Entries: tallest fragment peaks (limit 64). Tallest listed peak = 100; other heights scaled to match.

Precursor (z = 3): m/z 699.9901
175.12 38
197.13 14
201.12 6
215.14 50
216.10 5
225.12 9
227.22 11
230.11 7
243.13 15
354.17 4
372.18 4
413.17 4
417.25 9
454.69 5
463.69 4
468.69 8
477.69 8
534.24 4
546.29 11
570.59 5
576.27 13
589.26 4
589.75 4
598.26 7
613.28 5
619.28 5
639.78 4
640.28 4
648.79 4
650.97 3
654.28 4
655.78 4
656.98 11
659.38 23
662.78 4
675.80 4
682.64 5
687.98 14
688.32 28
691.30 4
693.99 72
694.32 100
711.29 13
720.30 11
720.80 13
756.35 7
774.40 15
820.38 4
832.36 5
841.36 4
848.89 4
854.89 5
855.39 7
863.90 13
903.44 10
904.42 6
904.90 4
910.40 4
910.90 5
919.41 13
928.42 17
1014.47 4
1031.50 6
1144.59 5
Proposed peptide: ELESQLSELQEDLELER + a calcium ion in place of two protons (+37.947 Da) (site open) [0.90]
Species: Danio rerio
Precursor neutral mass: 2096.948 Da
Annotated peaks:
ion	m/z
prec-NH3^3	694.32
prec-H2O^3	693.99
a2	215.14
y1	175.12
y5	659.38
y15^2	928.42
b2	243.13
y6	774.40
y14^2	863.90
y15-H2O^2	919.41
y14^3	576.27
y16^3	656.98
y4	546.29
y7	903.44
y3	417.25
b2-H2O	225.12
y12^2	756.35
y14-NH3^2	855.39
LS internal	201.12
y8	1031.50
y9	1144.59
y15^3	619.28
SQ internal	216.10
y14-H2O^2	854.89
b3-H2O	354.17
b3	372.18
y13^2	820.38
y8-NH3	1014.47

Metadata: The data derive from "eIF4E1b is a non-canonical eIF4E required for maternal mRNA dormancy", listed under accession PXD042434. The sample is from Danio rerio. Proteolytic enzyme: trypsin. The data were collected using HCD fragmentation.